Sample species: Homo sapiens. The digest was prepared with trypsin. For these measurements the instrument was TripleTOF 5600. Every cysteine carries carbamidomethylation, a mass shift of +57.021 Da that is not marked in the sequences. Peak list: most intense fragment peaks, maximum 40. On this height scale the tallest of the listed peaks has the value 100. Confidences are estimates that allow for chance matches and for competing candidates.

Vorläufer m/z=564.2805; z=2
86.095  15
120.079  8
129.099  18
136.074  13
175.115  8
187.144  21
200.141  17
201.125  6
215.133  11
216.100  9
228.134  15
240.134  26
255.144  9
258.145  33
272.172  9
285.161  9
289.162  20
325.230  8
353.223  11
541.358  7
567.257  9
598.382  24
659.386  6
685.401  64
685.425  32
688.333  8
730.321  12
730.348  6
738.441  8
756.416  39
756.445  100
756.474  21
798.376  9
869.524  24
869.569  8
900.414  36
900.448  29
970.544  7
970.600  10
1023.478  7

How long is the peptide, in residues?
Its length is 9 residues.

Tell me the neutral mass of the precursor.
1126.546 Da. Working: subtract the proton mass 1.00728 from the m/z, then multiply by 2.

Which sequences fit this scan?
{"NLGLYYDNR": "99%"}

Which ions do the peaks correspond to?
ion	m/z
y_2 +NR	289.162
y_4 +YD	567.257
y_5 +Y	730.321
y_7 +GL	900.414
b_2 +NL	228.134
b_3 +G	285.161
a_2	200.141
immonium L/I	86.095
immonium Y	136.074

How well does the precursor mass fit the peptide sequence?
Error +5.1 ppm vs. calculated m/z 564.2776.

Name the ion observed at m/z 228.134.
The peak at m/z 228.134 is b_2: the first 2 residues (NL), charge 1+.

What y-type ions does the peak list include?
y2, y4, y5 and y7.